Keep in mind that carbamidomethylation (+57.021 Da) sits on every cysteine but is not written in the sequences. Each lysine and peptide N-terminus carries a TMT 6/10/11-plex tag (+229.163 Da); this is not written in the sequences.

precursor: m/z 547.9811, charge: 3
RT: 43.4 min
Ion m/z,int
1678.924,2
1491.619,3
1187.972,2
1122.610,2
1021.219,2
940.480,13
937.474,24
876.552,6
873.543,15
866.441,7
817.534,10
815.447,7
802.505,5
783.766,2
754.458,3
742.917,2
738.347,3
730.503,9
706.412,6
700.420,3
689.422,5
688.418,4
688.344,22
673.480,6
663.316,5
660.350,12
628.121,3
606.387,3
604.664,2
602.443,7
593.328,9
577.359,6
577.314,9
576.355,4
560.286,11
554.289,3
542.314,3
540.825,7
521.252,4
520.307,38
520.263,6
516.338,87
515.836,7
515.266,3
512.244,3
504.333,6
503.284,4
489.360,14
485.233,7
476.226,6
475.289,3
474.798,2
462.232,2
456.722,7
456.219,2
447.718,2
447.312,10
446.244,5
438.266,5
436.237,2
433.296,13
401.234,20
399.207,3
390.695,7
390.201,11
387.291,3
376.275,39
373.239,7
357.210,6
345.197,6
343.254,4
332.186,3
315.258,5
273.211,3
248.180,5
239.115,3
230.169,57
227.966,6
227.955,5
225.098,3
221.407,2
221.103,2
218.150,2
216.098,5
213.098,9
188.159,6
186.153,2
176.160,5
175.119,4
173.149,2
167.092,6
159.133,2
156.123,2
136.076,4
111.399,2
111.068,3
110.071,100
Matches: {"DTNQHSGALIK": "99%"}
PTMs: only the fixed ones; Molecular formula: C65[13C]8H122N18[15N]2O22; Precursor error: -2.2 ppm; Intensity explained: 39%; Bond coverage: 10 of 10; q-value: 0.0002; Source protein: Mushroom body defect, isoform H (mud, Q8IR55); Location: 984-994; Taxon: Drosophila melanogaster; Observed mass: 1640.921 Da
Peak labels: 110.071: Imm-H | 216.098: internal SGA | 230.169: tag ion | 345.197: b1 | 376.275: y1 | 446.244: b2 | 447.718: b6-H2O++ | 456.722: b6++ | 476.226: b7-H2O++ | 485.233: b7++ | 489.360: y2 | 560.286: b3 | 602.443: y3 | 660.350: a4 | 673.480: y4 | 688.344: b4 | 730.503: y5 | 817.534: y6

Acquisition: The sample analysed here came from Drosophila melanogaster. Conditions of this sample: material: embryos; time: 18-24 h after egg laying; extract: anti-HA immunoprecipitation; mixed conditions: BRWD3-HA IP and Oregon-R control IP, 3 replicates each. For digestion, trypsin was used. Fragmentation by HCD; spectra measured on Orbitrap Fusion.